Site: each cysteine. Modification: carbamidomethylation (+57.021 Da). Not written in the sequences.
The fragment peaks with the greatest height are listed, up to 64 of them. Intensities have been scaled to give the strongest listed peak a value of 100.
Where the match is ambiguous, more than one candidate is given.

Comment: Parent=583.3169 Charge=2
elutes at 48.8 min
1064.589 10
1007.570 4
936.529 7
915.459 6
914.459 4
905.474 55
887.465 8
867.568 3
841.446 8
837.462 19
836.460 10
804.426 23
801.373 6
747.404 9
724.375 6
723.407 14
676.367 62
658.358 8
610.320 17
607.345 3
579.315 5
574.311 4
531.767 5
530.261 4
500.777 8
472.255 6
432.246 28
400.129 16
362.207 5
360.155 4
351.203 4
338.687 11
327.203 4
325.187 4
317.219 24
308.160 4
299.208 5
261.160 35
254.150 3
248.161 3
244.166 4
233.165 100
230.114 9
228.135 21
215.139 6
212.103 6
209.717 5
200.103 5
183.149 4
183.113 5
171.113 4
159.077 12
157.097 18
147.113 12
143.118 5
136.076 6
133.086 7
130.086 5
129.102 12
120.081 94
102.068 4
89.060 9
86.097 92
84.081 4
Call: NPLSFIYSPK
Posterior probability: 0.98
Other contenders: n/a
Modified residues: none
Mass error: +1.1 ppm
Matched intensity: 28%
Cleavages seen: 5 of 9
Taxon: Synechocystis sp.
Neutral mass: 1164.619 Da
Assigned peaks:
84.081,imm K-NH3
86.097,imm L/I
120.081,imm F
129.102,y1-H2O+
130.086,y1-NH3+
136.076,imm Y
147.113,y1+
212.103,b2+
244.166,y2+
308.160,b3-NH3+
325.187,b3+
574.311,parent-H2O++
607.345,y5+
841.446,y7+

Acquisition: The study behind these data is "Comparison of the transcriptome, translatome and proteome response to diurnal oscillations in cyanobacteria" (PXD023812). Species of origin: Synechocystis sp. PCC 6803 substr. GT-I. Experimental condition: strain: PCC 6803 substrain GT-I; material: cells; medium: BG-11; setting: turbidostat photobioreactor, artificial day-night light regime, 7% CO2. Protein digestion was performed with trypsin. Instrument: Q Exactive HF; fragmentation: HCD.